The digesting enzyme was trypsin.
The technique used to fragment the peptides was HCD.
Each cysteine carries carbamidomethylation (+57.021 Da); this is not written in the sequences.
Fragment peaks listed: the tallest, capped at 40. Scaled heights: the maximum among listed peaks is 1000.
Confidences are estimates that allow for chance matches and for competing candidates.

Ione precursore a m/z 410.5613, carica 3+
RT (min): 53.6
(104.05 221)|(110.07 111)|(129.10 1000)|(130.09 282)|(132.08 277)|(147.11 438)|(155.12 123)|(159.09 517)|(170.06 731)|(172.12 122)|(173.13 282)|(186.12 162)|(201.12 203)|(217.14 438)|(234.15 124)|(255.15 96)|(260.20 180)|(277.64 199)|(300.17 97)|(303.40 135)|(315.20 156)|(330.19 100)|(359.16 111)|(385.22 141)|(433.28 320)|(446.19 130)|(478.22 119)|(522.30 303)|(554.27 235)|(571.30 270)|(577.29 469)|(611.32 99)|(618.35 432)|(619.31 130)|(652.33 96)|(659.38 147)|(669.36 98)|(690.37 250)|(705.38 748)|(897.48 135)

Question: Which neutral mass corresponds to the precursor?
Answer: First m/z − 1.00728, then × 3: 1228.662 Da.

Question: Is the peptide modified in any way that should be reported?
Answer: No reportable modification.

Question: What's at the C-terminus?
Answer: Lysine (K)

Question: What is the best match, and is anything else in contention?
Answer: WLRDPETGKK (confidence 0.99)

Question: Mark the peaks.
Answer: 129.10 -> y1-H2O, 159.09 -> immonium W, 147.11 -> y1, 433.28 -> y4, 522.30 -> y9++, 130.09 -> y1-NH3, 571.30 -> b4, 554.27 -> b4-NH3, 277.64 -> b4-NH3++, 315.20 -> y3-NH3, 659.38 -> y6, 385.22 -> LRD internal, 330.19 -> y6++, 300.17 -> b2

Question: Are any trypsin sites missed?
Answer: Missed after R3 and K9; count 2.